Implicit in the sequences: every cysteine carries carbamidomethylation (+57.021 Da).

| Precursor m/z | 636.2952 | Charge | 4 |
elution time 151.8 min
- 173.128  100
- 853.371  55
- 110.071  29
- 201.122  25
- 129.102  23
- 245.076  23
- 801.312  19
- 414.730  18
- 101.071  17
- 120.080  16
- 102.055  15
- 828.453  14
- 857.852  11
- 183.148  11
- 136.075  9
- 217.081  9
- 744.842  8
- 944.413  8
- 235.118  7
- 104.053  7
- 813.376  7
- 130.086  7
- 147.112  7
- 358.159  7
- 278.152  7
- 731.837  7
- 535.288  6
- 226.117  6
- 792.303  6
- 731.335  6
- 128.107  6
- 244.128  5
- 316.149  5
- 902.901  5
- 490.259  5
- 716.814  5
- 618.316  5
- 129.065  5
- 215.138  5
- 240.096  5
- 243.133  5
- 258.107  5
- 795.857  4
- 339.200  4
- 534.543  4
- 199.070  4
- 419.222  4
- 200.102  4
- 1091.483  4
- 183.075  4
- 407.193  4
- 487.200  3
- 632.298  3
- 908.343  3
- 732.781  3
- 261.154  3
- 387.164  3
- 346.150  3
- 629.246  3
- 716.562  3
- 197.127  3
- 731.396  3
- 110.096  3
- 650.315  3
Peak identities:
y1 +K: 147.112
y2 +N: 261.154
y4 +GT: 419.222
y5 +A: 490.259
y6 +Q: 618.316
y7 +L: 731.396
y8 +P: 828.453
y8^2+: 414.730
b2 +HP: 235.118
b7: 908.343
b10^2+ +HPD: 629.246
b13^2+ +QSE: 801.312
b13^3+: 534.543
b14^2+ +I: 857.852
y1-H2O: 129.102
y1-NH3: 130.086
y2-NH3: 244.128
b3-H2O: 346.150
b13-H2O^2+: 792.303
internal-PLQ: 339.200
imm. Q: 101.071
imm. E: 102.055
imm. H: 110.071
imm. Y: 136.075
First choice: HPEYDHEHPDQSEIPLQAGTNK (high, 99%)
Mods: none
Molecular formula: C109H160N32O39
Calculated mass: 2541.1520 Da
Error: -0.1 ppm
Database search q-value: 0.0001
Protein: BMA-UNC-87, isoform b (Bma-unc-87, A0A5S6PJF5)
Residues whose order the peaks leave open: H1-P2, E3-E7, H8-D10, Q11-E13, G19-T20

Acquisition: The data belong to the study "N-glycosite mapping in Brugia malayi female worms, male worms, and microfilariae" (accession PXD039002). Sample origin: Brugia malayi. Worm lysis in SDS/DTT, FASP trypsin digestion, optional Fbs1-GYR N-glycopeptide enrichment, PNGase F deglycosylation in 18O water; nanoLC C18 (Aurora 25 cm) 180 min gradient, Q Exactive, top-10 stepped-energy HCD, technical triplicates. Digestion protease: trypsin. The measurements were made on Q Exactive.